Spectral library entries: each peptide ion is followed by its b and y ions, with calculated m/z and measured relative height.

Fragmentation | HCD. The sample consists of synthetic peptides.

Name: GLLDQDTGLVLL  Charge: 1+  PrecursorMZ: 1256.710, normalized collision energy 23
(527.282; 20) <b5> / (615.408; 30) <y6> / (642.309; 30) <b6> / (743.357; 100) <b7> / (800.378; 110) <b8>
(913.463; 310) <b9> / (1012.531; 999) <b10> / (1125.615; 729) <b11>

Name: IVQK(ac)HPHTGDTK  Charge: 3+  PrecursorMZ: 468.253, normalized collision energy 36
(147.113; 400) <y1> / (213.160; 210) <b2> / (248.160; 999) <y2> / (341.218; 30) <b3> / (363.187; 20) <y3>
(378.188; 40) <y7²⁺> / (420.209; 210) <y4> / (446.717; 50) <y8²⁺> / (521.257; 390) <y5> / (531.770; 100) <y9²⁺>
(595.799; 30) <y10²⁺> / (645.333; 120) <y11²⁺> / (658.315; 320) <y6> / (755.368; 969) <y7> / (892.427; 160) <y8>
(1062.533; 90) <y9>

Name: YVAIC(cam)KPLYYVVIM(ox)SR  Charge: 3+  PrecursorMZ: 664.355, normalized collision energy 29
(175.119; 222) <y1> / (262.151; 37) <y2> / (263.139; 592) <b2> / (311.173; 37) <y5²⁺> / (334.176; 296) <b3>
(409.186; 148) <y3> / (447.260; 74) <b4> / (522.270; 444) <y4> / (621.339; 629) <y5> / (636.328; 148) <b10²⁺>
(692.886; 185) <y11²⁺> / (720.407; 296) <y6> / (772.902; 222) <y12²⁺> / (829.444; 148) <y13²⁺> / (864.962; 999) <y14²⁺>
(865.456; 666) <b14²⁺> / (883.471; 259) <y7> / (914.497; 148) <y15²⁺> / (945.523; 74) <b8> / (1046.534; 148) <y8>
(1108.586; 222) <b9> / (1256.671; 481) <y10> / (1271.649; 111) <b10>

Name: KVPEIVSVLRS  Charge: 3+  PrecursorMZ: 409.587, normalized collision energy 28
(106.050; 30) <y1> / (228.171; 20) <b2> / (237.655; 10) <y4²⁺> / (262.151; 20) <y2> / (281.171; 20) <y5²⁺>
(330.706; 30) <y6²⁺> / (333.713; 10) <b6²⁺> / (375.235; 270) <y3> / (377.229; 20) <b7²⁺> / (454.266; 190) <b4>
(474.303; 190) <y4> / (561.336; 999) <y5> / (567.350; 460) <b5> / (660.404; 110) <y6> / (666.419; 40) <b6>
(753.451; 20) <b7>

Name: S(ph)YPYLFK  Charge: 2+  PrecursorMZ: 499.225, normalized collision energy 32
(147.113; 90) <y1> / (294.181; 190) <y2> / (334.194; 599) <y5²⁺> / (407.265; 160) <y3> / (415.726; 20) <y6²⁺>
(570.329; 190) <y4> / (667.381; 999) <y5> / (830.445; 60) <y6>

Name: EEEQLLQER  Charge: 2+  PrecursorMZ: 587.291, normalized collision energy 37
(175.119; 340) <y1> / (259.092; 170) <b2> / (273.156; 10) <y4²⁺> / (304.162; 270) <y2> / (388.135; 40) <b3>
(432.220; 659) <y3> / (516.194; 20) <b4> / (545.304; 999) <y4> / (658.388; 649) <y5> / (786.447; 290) <y6>
(915.489; 280) <y7> / (1044.532; 20) <y8>

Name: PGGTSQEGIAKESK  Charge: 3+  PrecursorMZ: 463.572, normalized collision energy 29
(147.113; 90) <y1> / (155.081; 210) <b2> / (212.103; 90) <b3> / (234.145; 440) <y2> / (281.663; 90) <y5²⁺>
(313.151; 130) <b4> / (338.205; 90) <y6²⁺> / (363.187; 130) <y3> / (366.716; 210) <y7²⁺> / (400.183; 90) <b5>
(431.237; 200) <y8²⁺> / (491.282; 220) <y4> / (528.241; 240) <b6> / (538.783; 150) <y10²⁺> / (562.320; 909) <y5>
(578.286; 140) <b12²⁺> / (589.307; 40) <y11²⁺> / (617.817; 230) <y12²⁺> / (646.328; 999) <y13²⁺> / (657.284; 80) <b7>
(675.404; 130) <y6> / (714.305; 220) <b8> / (732.425; 679) <y7> / (827.389; 90) <b9> / (861.468; 290) <y8>
(898.427; 40) <b10> / (989.526; 30) <y9> / (1076.558; 30) <y10>

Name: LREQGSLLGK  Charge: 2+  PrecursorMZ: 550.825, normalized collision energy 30
(147.113; 270) <y1> / (204.134; 999) <y2> / (270.192; 30) <b2> / (317.218; 310) <y3> / (336.177; 60) <b6²⁺>
(392.719; 50) <b7²⁺> / (399.235; 40) <b3> / (430.302; 20) <y4> / (477.772; 20) <b9²⁺> / (494.283; 20) <y9²⁺>
(517.334; 20) <y5> / (527.294; 40) <b4> / (574.356; 30) <y6> / (584.315; 40) <b5> / (671.347; 240) <b6>
(702.414; 30) <y7> / (784.431; 829) <b7> / (831.457; 70) <y8> / (897.515; 899) <b8> / (954.537; 460) <b9>

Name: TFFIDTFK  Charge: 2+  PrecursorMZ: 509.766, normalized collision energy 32
(147.113; 110) <y1> / (249.123; 30) <b2> / (294.181; 200) <y2> / (395.229; 120) <y3> / (510.256; 999) <y4>
(623.340; 20) <y5> / (770.408; 60) <y6>